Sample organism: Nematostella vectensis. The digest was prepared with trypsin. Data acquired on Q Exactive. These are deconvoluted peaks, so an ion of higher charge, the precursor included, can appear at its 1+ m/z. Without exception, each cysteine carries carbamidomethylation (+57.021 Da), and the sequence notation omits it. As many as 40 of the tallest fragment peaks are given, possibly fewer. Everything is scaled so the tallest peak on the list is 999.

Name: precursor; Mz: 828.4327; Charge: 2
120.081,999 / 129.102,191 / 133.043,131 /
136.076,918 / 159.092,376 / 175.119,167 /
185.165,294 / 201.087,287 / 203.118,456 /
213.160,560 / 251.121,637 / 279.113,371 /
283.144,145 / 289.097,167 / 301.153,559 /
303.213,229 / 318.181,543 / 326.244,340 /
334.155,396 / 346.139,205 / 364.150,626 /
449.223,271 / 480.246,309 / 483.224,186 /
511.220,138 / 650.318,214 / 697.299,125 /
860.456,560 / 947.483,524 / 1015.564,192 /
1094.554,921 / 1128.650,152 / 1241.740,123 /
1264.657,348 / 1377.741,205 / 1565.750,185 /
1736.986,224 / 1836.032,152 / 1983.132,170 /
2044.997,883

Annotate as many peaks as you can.
120.081 immonium F, 1094.554 y9, 251.121 a2, 860.456 y7, 318.181 GIF internal, 947.483 y8, 279.113 b2, 1264.657 y11, 449.223 b4, 650.318 y5, 1377.741 y12, 129.102 y1-H2O, 133.043 immonium C(cam)

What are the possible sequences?
FMLGIFSPICLETK
Reliability: 99%
Alternative assignments: none in contention

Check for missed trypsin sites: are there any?
There are none.